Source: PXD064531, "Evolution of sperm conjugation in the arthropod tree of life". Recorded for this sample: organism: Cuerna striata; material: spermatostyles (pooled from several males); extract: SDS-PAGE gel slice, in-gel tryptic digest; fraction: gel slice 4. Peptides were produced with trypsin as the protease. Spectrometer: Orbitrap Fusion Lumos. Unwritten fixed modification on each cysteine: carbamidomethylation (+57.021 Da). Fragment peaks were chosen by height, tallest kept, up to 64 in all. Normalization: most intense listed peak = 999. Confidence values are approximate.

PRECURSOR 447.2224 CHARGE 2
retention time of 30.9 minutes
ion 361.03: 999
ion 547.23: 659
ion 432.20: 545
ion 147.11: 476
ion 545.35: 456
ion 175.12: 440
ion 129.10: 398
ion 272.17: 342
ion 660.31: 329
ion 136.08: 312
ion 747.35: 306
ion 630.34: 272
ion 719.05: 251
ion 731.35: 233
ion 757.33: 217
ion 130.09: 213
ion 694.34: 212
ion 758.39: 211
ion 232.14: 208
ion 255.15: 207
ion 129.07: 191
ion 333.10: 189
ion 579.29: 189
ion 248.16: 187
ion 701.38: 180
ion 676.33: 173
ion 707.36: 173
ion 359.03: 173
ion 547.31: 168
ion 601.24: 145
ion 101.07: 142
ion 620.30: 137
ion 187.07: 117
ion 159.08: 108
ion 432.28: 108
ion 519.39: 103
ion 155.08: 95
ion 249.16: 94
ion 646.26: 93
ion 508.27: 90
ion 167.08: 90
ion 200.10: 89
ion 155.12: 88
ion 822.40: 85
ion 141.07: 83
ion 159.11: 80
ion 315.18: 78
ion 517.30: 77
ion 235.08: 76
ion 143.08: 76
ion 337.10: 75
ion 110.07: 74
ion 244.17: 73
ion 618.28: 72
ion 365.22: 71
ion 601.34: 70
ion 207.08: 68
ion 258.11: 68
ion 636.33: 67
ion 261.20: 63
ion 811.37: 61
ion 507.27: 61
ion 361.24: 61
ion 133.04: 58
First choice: AGAM[+15.9949]DALTK
Probability: 0.99
Alternative assignments: none in contention
Modifications: oxidation on M4
Elemental formula: C36H64N10O14S
Calculated mass: 892.4324 Da
Precursor mass error: -2.4 ppm
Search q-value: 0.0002
Stretches of unproven order: none
Peak labels:
mz,ion
147.11,y1+ +K
248.16,y2+ +T
361.24,y3+ +L
432.28,y4+ +A
547.31,y5+ +D
694.34,y6+ +M[+15.9949]
822.40,y8+ +GA
129.07,b2+ +AG
200.10,b3+ +A
129.10,y1-H2O+
130.09,y1-NH3+
630.34,y6-CH4SO+
676.33,y6-H2O+
701.38,y7-CH4SO+
101.07,a2+
Likely co-fragmented peptide: M[+15.9949]SLDCPR (2+, m/z 447.69): y1+ 175.12, b2+ 235.08, y2+ 272.17, y3+ 432.20, y4+ 547.23, y5+ 660.31, y6+ 747.35